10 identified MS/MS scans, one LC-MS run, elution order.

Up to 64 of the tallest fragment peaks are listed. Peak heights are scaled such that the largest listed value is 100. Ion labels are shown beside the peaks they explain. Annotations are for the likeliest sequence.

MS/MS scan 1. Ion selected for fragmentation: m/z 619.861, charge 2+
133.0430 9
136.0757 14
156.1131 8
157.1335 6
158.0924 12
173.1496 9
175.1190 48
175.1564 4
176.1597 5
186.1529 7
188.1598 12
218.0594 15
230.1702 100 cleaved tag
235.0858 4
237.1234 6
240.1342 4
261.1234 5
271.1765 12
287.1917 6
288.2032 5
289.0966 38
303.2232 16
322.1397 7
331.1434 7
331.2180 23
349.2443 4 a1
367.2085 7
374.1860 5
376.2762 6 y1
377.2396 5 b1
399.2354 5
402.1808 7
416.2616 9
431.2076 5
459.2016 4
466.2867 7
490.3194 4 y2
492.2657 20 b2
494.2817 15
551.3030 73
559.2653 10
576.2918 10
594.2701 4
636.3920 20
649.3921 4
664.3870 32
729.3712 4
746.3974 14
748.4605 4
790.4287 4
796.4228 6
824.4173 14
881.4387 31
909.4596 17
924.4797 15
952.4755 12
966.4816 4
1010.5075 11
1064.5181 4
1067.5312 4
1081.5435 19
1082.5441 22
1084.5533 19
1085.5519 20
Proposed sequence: [+229.1629]-FDVGTNK[+229.1629] (confidence 0.85)
Formula: C50[13C]8H93N11[15N]2O16
Species: Rattus norvegicus
Observed mass: 1237.707 Da
Another precursor seems to contribute: [+229.1629]-TYGIC[+57.0215]GAIR, charge 2, m/z 620.34; its peaks: y1 175.1190, y2 288.2032, y4 416.2616, b2 494.2817, b3 551.3030, y5 576.2918, b4 664.3870, y7 746.3974, b5 824.4173, b6 881.4387, y8 909.4596, b7 952.4755

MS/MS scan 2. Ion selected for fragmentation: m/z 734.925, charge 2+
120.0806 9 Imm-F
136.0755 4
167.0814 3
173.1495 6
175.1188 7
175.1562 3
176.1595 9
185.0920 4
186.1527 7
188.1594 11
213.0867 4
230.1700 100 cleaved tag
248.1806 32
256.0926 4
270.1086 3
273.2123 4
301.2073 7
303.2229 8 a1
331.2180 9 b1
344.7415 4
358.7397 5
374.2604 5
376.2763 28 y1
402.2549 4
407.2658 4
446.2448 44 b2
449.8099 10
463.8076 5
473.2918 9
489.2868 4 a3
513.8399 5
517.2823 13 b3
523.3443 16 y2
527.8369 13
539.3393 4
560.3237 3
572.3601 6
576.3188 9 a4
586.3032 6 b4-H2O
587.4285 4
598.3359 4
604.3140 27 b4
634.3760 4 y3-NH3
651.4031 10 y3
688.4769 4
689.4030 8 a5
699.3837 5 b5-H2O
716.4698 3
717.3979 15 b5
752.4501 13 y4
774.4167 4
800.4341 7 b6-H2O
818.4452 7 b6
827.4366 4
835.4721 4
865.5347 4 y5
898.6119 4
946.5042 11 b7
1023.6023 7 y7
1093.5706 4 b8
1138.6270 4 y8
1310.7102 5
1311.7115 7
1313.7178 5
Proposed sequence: [+229.1629]-TDASLTQFK[+229.1629] (confidence 0.99)
Formula: C60[13C]8H111N13[15N]2O20
Species: Rattus norvegicus
Observed mass: 1467.835 Da

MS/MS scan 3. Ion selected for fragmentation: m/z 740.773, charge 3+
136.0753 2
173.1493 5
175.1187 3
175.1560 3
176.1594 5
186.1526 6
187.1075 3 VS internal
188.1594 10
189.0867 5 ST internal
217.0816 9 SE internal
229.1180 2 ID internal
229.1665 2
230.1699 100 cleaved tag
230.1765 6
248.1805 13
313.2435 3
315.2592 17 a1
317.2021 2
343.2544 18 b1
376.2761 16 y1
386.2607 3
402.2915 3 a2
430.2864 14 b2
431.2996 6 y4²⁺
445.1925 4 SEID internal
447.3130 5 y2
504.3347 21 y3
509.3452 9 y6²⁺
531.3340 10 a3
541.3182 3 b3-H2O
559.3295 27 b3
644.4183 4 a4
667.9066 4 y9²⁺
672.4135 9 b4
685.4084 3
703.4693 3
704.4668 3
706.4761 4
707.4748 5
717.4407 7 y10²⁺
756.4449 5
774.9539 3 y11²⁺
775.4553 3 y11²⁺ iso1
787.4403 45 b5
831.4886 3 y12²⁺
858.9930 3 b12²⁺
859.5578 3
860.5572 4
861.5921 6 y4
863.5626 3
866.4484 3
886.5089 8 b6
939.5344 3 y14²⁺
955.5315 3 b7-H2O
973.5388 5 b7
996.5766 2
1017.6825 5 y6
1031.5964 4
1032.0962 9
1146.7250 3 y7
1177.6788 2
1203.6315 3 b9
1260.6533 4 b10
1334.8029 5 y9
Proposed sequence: [+229.1629]-LSEIDVSTEGVK[+229.1629]GAK[+229.1629] (confidence 0.99)
Formula: C89[13C]12H173N20[15N]3O31
Species: Rattus norvegicus
Observed mass: 2219.297 Da

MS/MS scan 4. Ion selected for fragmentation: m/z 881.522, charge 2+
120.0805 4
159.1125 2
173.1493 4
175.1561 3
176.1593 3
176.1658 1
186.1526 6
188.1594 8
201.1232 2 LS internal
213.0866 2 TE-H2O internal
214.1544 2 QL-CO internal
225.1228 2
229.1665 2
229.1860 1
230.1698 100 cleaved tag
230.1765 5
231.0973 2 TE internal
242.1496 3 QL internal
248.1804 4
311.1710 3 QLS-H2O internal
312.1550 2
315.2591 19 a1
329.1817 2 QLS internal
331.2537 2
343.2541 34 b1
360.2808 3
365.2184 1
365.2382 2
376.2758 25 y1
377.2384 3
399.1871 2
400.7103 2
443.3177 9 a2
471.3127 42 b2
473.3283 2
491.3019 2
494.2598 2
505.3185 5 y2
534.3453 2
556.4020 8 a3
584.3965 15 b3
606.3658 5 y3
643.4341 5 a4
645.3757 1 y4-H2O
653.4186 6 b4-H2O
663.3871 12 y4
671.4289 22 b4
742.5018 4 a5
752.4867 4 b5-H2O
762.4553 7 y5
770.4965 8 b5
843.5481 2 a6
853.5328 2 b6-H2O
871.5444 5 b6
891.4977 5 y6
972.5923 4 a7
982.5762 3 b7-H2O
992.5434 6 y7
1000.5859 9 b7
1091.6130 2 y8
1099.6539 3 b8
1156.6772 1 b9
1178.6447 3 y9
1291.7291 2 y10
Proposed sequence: [+229.1629]-LQLSVTEVGTEK[+229.1629] (confidence 0.99)
Formula: C72[13C]8H138N16[15N]2O25
Observed mass: 1761.029 Da

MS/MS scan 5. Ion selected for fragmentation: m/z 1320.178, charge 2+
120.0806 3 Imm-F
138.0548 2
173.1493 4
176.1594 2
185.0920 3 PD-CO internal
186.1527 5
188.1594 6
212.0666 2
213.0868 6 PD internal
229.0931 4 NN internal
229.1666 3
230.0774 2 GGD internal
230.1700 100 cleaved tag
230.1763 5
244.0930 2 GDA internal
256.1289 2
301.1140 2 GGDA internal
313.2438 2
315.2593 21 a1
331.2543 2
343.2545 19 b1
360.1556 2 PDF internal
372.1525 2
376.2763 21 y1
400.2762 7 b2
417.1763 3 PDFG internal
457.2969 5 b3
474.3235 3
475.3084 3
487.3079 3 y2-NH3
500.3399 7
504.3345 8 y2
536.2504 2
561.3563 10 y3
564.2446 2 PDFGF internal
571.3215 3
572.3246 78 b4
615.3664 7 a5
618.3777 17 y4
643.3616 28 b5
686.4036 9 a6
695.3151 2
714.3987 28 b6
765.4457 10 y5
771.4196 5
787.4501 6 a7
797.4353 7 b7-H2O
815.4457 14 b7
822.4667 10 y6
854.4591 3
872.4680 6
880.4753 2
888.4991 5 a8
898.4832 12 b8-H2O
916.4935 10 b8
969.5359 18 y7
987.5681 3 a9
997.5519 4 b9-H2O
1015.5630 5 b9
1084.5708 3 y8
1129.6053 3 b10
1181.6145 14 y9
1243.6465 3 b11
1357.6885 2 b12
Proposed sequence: [+229.1629]-IGGDAATTVNNNTPDFGFGGQK[+229.1629] (confidence 0.99)
Formula: C109[13C]8H181N29[15N]2O38
Species: Rattus norvegicus
Observed mass: 2638.341 Da

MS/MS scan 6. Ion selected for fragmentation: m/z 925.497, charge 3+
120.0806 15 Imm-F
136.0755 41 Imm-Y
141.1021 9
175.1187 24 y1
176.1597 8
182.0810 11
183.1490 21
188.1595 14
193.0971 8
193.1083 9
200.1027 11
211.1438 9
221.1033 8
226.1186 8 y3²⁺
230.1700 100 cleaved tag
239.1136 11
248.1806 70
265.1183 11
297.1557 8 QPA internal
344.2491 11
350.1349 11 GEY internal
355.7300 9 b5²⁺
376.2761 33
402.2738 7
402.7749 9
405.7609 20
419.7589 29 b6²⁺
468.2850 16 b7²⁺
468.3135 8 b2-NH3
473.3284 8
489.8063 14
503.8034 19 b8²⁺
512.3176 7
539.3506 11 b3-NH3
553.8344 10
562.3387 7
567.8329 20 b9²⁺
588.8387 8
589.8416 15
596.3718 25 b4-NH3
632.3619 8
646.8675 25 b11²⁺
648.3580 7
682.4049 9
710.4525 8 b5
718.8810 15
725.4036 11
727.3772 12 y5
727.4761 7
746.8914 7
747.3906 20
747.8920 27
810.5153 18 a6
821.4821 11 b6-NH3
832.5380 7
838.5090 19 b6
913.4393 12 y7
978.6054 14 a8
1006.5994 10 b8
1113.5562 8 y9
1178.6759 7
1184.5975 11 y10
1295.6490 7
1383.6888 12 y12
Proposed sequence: [+229.1629]-RVAGPQPAQTGVAQASLGEYLFER (confidence 0.99)
Formula: C120[13C]4H197N34[15N]O37
Observed mass: 2773.469 Da

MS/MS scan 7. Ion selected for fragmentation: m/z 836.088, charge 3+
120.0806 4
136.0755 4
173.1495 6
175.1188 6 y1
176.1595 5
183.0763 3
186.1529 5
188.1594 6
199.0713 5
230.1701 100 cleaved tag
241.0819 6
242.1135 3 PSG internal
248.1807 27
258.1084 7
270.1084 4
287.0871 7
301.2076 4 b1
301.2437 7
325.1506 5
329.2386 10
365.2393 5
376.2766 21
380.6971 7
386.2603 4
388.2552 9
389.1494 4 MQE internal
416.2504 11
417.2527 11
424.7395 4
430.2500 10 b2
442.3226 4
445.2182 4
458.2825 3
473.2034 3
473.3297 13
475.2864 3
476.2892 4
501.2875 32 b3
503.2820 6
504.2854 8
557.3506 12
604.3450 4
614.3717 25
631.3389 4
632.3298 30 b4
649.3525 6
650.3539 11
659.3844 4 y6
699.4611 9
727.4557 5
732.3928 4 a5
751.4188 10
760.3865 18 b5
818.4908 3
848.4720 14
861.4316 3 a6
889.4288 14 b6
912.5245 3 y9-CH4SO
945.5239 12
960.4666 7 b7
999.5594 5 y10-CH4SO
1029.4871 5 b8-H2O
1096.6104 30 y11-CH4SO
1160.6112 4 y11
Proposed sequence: [+229.1629]-AEAMQEASEAVPSGM[+15.9949]LSVLGQR (confidence 0.90)
Formula: C101[13C]4H177N28[15N]O37S2
Species: Rattus norvegicus
Observed mass: 2505.242 Da

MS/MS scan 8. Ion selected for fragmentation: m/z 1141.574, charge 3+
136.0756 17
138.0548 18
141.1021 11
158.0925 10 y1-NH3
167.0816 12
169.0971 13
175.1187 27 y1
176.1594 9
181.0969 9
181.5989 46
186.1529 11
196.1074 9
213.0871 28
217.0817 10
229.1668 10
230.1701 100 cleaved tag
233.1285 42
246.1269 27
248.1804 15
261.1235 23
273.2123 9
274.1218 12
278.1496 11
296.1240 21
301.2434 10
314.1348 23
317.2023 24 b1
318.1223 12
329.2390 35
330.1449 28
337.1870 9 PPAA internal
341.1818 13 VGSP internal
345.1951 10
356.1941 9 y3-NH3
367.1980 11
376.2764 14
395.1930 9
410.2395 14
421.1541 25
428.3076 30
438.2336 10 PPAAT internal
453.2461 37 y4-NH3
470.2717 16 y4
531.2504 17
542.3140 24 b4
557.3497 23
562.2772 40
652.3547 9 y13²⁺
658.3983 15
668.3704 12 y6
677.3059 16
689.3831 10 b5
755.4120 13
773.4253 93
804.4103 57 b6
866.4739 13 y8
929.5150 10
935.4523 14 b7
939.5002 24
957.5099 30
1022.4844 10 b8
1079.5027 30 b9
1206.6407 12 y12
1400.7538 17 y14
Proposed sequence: [+229.1629]-SPGAFDMSGVGGSLAESVGSPPPAATPTPTPPTR (confidence 0.90)
Formula: C146[13C]4H237N38[15N]O50S
Species: Rattus norvegicus
Observed mass: 3421.700 Da

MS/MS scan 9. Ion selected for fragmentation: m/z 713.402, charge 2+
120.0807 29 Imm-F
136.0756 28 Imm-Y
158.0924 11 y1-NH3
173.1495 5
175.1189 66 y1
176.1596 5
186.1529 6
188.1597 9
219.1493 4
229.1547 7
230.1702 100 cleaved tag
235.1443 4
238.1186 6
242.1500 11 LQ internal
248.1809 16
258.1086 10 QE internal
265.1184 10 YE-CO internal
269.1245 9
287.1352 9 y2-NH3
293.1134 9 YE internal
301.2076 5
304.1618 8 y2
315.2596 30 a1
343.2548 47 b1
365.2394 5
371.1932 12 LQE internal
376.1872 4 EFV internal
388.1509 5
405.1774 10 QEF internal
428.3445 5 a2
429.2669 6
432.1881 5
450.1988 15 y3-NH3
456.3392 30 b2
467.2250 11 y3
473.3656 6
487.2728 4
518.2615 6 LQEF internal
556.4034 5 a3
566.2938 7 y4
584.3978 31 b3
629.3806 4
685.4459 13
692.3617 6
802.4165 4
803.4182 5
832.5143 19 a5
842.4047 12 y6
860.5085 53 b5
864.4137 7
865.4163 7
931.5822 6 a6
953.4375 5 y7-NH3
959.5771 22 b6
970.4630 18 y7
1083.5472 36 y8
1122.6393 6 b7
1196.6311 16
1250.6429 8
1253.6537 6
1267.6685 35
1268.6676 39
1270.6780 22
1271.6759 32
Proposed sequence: [+229.1629]-LLQEFVYER (confidence 0.99)
Formula: C64[13C]4H105N14[15N]O18
Species: Rattus norvegicus
Observed mass: 1424.789 Da

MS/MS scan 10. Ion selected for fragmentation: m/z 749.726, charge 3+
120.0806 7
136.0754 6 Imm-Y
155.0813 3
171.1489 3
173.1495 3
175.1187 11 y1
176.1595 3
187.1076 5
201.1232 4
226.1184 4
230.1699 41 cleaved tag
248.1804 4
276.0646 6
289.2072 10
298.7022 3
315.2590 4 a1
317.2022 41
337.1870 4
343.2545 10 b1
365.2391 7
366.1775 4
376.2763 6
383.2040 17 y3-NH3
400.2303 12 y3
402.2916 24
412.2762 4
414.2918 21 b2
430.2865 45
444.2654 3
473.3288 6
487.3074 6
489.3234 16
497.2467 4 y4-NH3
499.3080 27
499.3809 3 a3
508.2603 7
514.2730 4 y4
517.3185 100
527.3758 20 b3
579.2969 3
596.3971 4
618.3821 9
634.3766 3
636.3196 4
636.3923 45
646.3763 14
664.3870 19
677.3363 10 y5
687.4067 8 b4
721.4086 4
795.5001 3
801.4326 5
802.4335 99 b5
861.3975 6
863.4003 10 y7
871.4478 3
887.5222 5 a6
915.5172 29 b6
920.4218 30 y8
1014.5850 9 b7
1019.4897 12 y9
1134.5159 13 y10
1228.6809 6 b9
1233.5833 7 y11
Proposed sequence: [+229.1629]-LALC[+57.0215]DIVVDVGGEYNPQR (confidence 0.99)
Formula: C95[13C]4H160N25[15N]O31S
Observed mass: 2246.156 Da

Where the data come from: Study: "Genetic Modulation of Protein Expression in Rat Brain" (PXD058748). Species of origin: Rattus norvegicus. Sample conditions: material: whole brain. The proteins had been digested by trypsin. How were the spectra acquired? On Orbitrap Fusion, using HCD.